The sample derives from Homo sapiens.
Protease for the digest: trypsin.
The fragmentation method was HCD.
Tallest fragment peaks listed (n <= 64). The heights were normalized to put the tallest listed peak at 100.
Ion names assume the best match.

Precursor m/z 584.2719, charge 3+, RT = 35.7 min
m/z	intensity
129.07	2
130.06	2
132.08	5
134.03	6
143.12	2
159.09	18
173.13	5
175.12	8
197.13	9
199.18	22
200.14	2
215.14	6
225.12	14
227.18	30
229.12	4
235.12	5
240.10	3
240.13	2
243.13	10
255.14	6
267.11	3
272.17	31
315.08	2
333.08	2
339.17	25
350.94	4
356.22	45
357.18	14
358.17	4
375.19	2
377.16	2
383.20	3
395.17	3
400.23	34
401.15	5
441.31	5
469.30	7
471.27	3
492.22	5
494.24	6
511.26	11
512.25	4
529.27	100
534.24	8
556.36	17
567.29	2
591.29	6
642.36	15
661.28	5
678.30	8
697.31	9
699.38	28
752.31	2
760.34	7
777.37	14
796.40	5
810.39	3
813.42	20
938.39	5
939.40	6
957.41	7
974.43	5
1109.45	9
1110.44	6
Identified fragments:
mz,ion
529.27,y4+
400.23,y3+
272.17,y2+
699.38,y6+
339.17,int EQV-H2O
159.09,immonium W
642.36,y5+
225.12,int LE-H2O
357.18,int EQV
777.37,b6+
511.26,y4-H2O+
243.13,int LE
1109.45,b9+
678.30,b5+
175.12,y1+
957.41,y8-NH3+
760.34,b6-NH3+
215.14,int LE-CO
591.29,int PHEQV
494.24,int HEQV
255.14,y2-NH3+
492.22,int PHEQ
974.43,y8+
796.40,y7-H2O+
235.12,int PH
661.28,b5-NH3+
395.17,int HEQ
383.20,y3-NH3+
267.11,int HE
377.16,int HEQ-H2O
333.08,int C(+57.02)N(+0.98)G
Assignment: WPHEQVC(+57.02)N(+0.98)GLEQPR (prob. 0.99)
Mods: carbamidomethylation on C7 and deamidation on N8; Monoisotopic mass: 1749.7893 Da; Precursor mass error: +2.6 ppm; Matched intensity: 62%; Bond coverage: 8 of 13; Organism: Homo sapiens; Observed mass: 1749.794 Da; Residues whose order the peaks leave open: W1-Q5, C7-N8